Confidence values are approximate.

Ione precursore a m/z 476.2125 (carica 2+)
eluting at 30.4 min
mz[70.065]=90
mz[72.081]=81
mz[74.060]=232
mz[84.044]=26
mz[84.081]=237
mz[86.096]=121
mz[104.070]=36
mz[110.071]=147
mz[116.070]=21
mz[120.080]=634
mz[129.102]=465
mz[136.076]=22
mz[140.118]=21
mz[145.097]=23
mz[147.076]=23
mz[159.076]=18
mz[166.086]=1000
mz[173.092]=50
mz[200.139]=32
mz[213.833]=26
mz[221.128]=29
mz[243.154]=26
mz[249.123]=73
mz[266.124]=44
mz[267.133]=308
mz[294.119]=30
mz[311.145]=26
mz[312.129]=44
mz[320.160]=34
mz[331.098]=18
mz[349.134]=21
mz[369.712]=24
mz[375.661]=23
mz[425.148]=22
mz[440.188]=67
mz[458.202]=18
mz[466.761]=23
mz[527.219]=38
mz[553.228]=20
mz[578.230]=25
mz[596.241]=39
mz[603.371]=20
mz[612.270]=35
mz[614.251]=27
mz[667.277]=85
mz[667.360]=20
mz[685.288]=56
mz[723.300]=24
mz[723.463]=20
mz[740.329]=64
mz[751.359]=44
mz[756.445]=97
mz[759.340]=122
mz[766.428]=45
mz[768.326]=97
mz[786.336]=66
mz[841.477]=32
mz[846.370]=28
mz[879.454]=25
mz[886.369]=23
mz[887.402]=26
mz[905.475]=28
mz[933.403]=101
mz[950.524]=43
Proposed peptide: SSHQSSATF, 99%
Modified residues: none
Matched intensity: 61%
Bond coverage: 6 of 8
Source protein: Ubiquitin-associated protein 2 (UBAP2, Q5T6F2)
Organism: Homo sapiens
Observed mass: 950.410 Da
Order not shown by the fragments: S1-H3
Peaks accounted for: 166.086 y1, 120.080 Imm-F, 267.133 y2, 74.060 Imm-T, 110.071 Imm-H, 759.340 y7-H2O, 768.326 b8-H2O, 667.277 b7-H2O, 249.123 y2-H2O, 440.188 b4, 786.336 b8, 685.288 b7, 173.092 AT internal, 312.129 b3, 266.124 HQ internal, 596.241 b6-H2O, 527.219 b5, 320.160 y3-H2O, 294.119 b3-H2O, 846.370 y8-H2O, 614.251 b6, 84.044 Imm-Q-NH3, 145.097 AT-CO internal, 147.076 a2, 159.076 SA internal

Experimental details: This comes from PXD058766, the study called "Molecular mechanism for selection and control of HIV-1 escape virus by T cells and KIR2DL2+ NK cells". The study's record names Homo sapiens and Human immunodeficiency virus 1. Recorded for this sample: strain: CD4.221-C*12:02; material: B lymphoblastoid cells; treatment: HIV-1 NL4-3 infection; genotype: virus wild type; time: 3 days post infection; extract: HLA class I peptides (W6/32 immunoprecipitation); fraction: odd fraction pool. The analysis was done without digesting the sample with a protease. Instrument of acquisition: Q Exactive HF.